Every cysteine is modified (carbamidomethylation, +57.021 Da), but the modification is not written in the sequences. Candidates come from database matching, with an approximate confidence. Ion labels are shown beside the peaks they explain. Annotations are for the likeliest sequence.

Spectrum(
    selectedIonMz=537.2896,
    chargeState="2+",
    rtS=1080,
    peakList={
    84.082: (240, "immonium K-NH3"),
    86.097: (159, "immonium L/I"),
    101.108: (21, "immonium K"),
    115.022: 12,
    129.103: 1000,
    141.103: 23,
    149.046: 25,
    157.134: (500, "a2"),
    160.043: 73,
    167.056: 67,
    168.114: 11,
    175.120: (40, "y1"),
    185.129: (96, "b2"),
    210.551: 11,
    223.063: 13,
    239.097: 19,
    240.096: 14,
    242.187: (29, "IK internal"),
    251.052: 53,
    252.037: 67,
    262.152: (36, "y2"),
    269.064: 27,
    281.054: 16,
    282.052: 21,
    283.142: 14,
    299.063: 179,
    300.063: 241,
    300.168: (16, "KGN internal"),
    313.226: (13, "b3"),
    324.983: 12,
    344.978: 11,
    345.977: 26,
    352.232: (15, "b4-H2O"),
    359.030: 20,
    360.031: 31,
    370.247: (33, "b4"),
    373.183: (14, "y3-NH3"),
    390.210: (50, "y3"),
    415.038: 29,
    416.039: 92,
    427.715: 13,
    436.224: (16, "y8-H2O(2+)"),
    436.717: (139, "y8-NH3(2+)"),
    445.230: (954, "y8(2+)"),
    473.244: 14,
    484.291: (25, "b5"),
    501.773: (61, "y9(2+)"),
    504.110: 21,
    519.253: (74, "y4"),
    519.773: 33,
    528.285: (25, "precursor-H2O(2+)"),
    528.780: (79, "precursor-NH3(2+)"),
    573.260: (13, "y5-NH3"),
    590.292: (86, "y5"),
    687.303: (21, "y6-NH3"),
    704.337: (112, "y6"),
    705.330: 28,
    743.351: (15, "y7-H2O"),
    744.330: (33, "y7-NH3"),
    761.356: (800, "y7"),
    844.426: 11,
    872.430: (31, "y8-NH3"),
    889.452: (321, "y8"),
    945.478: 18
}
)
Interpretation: AIKGNAEQSR
Probability correct: 0.99
Modifications: none
Molecular formula: C43H76N16O16
Theoretical neutral mass: 1072.5625 Da
Precursor error: +2.0 ppm
Matched intensity: 64%
Cleavages seen: 9 of 9
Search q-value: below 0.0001
Observed mass: 1072.565 Da

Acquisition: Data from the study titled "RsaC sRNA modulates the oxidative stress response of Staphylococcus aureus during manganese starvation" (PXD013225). Organism of origin: Staphylococcus aureus. Sample conditions: material: cytoplasmic proteins; method: label-free nanoLC-MS/MS. The protease here was trypsin.